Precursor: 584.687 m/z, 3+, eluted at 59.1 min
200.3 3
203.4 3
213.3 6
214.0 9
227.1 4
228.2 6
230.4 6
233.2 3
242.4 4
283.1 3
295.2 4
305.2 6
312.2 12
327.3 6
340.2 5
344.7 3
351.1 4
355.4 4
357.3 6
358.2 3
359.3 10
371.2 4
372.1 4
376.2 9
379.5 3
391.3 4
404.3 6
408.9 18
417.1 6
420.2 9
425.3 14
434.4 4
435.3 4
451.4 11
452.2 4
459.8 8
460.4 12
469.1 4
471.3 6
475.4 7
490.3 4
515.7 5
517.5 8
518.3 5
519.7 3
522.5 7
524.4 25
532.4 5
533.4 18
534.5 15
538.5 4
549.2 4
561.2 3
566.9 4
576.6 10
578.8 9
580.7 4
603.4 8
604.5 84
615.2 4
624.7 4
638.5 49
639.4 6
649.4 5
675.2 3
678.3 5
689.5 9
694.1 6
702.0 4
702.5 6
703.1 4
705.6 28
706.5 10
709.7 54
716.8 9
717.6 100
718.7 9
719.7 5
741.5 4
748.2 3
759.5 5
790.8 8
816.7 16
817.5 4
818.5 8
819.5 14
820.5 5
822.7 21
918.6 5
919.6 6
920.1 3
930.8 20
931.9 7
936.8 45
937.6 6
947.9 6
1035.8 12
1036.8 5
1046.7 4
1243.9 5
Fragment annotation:
  312.2 y2+
  355.4 y6++
  359.3 b4++
  408.9 b5++
  420.2 b1+
  425.3 y3+
  524.4 y4+
  533.4 b2+
  576.6 a3+
  578.8 p-H2O+++
  604.5 b3+
  638.5 y5+
  639.4 y5+ isotope
  689.5 a4+
  709.7 y6+
  717.6 b4+
  718.7 b4+ isotope
  816.7 b5+
  822.7 y7+
  930.8 b6+
  931.9 b6+ isotope
  936.8 y8+
  1035.8 y9+
  1036.8 y9+ isotope
Candidate: (tmtpro)-DIALVNLANVLHR - 0.99
Mods: a TMTpro tag on the N-terminus | Elemental formula: C72[13C]7H135N21[15N]2O21 | Bonds covered: 11 of 12 | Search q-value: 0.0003 | Source protein: Tetratricopeptide repeat protein 17 (Ttc17, E9PVB5) | Measured neutral mass: 1751.039 Da | Order not shown by the fragments: H12-R13

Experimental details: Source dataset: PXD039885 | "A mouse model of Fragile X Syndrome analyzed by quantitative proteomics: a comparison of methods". Sample: Mus musculus. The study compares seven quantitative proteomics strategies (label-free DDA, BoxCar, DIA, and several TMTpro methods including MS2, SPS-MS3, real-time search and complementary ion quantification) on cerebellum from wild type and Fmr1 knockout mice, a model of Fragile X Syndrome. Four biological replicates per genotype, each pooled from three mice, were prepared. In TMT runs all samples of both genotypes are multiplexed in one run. Cryopulverized cerebellum lysed by sonication, DTT/CAA, SP3 cleanup and on-bead Trypsin/LysC digestion; TMTpro labeling and high pH reverse phase fractionation; EASY-nLC 1200, 50 cm EASY-Spray column, Orbitrap Eclipse with MS2, SPS-MS3 or RTS-MS3 acquisition. Conditions of this sample: material: cerebellum; tmt mix: wild type and Fmr1 knockout. The sample was digested using trypsin. These are HCD spectra acquired on Orbitrap Eclipse. Fragments were measured at unit resolution, so match them within 0.5 m/z.